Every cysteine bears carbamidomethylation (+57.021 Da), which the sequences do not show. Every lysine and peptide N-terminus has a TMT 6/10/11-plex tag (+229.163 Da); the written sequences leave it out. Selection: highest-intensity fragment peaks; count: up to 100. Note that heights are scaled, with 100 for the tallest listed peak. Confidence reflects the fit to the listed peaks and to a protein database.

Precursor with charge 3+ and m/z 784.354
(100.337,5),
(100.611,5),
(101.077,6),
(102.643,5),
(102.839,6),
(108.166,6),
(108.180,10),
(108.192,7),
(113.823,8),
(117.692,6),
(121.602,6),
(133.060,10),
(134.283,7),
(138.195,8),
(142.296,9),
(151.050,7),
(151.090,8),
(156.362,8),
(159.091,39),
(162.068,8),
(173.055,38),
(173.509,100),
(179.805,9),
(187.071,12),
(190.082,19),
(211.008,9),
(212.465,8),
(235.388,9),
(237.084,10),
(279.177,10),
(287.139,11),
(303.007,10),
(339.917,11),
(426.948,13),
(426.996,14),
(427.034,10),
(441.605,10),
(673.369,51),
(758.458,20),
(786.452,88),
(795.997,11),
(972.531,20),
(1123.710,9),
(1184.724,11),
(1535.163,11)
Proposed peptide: DNLTLWTSDQQDEEAGEGN - 90%
Matched intensity: 41%
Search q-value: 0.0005
Protein: 14-3-3 protein eta (YWHAH, Q04917)
Precursor neutral mass: 2350.040 Da
Residues the ladder does not order: D1-T4, T7-E17
Peak assignments: 133.060 = y1, 159.091 = W immonium, 173.055 = y2-17, 190.082 = y2, 673.369 = b4, 758.458 = a5, 786.452 = b5, 972.531 = b6

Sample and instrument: This sample is of Homo sapiens origin. Recorded for this sample: material: pituitary tumour tissue; clinical group: non-functioning pituitary tumour; extract: TiO2 phosphopeptide enrichment; tmt channels: non-invasive/non-recurrent (126), invasive (127, 129), recurrent (130); fraction: bRPLC fraction 12. Proteolysis was carried out with trypsin. Spectra were acquired by HCD fragmentation; the instrument was LTQ Orbitrap.